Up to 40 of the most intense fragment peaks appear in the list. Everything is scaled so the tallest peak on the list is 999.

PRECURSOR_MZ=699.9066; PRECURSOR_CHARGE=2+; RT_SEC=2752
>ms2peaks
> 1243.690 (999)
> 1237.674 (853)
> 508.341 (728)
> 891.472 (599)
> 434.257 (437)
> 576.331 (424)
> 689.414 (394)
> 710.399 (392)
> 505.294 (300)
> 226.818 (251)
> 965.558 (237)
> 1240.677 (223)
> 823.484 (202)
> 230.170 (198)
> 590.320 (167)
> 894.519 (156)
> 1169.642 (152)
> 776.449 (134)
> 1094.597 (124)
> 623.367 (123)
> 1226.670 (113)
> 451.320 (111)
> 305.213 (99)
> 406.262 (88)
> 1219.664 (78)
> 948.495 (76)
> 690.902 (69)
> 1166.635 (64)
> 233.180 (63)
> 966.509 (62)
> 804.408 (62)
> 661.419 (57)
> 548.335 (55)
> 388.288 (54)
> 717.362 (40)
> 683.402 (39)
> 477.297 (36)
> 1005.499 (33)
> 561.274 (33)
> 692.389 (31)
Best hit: [+304.2071]-EAALSDGK[+304.2071], high, 99%
Modified residues: a TMTpro tag on the N-terminus and a TMTpro tag on K8
Chemical formula: C48[13C]14H105N11[15N]4O20
Calculated mass: 1397.8011 Da
Species: Bdellovibrio bacteriovorus
Precursor neutral mass: 1397.799 Da
Stretches of unproven order: none
Ion assignments:
whole tag	305.213
a1	406.262
b1	434.257
y1	451.320
a2	477.297
b2	505.294
y2	508.341
a3	548.335
b3	576.331
y3	623.367
a4	661.419
b4	689.414
parent-18^2+	690.902
y4-18	692.389
y4	710.399
b5	776.449
y5	823.484
b6	891.472
y6	894.519
b7	948.495
y7	965.558

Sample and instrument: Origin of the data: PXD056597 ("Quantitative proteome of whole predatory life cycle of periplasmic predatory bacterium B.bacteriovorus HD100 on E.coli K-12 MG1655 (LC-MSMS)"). The sample originates from Bdellovibrio bacteriovorus HD100. Conditions of this sample: strain: HD100 and K-12 MG1655; material: cell pellet; genotype: wild type; medium: Ca/HEPES buffer. The peptides result from digestion with trypsin. Instrument: Orbitrap Fusion Lumos.